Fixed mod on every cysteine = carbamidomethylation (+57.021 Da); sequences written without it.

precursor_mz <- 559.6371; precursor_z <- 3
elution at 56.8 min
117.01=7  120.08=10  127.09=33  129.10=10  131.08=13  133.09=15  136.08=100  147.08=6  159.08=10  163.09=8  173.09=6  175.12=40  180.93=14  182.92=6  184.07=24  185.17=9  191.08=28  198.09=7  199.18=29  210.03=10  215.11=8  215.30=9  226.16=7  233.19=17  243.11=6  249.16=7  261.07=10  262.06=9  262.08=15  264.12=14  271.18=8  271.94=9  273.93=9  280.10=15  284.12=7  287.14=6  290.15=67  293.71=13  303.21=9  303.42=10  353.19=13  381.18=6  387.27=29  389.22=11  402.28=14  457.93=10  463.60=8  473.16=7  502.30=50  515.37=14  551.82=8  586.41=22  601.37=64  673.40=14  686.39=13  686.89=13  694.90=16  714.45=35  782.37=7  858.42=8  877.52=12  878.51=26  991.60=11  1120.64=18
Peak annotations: 175.12: y1 +R, 387.27: y3 +LV, 502.30: y4 +D, 601.37: y5 +V, 714.45: y6 +L, 877.52: y7 +Y, 782.37: b9-H2O, 199.18: a2, 243.11: int(GGAG), 136.08: imm(Y)
Peptide: LIGGAGDDTYLVDLVR (90%)
Modified residues: none | Calculated monoisotopic mass: 1675.8781 Da | Mass error: +6.8 ppm | Share of listed intensity explained: 35% | Cleavages seen: 6 of 15 | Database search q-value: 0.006 | Organism: Candidatus Nitrospira | Order not shown by the fragments: L1-T9, L14-V15

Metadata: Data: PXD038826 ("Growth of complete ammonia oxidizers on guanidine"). The sample analysed here came from Candidatus Nitrospira inopinata. Proteins were cut into peptides with trypsin. These are HCD spectra acquired on Q Exactive HF.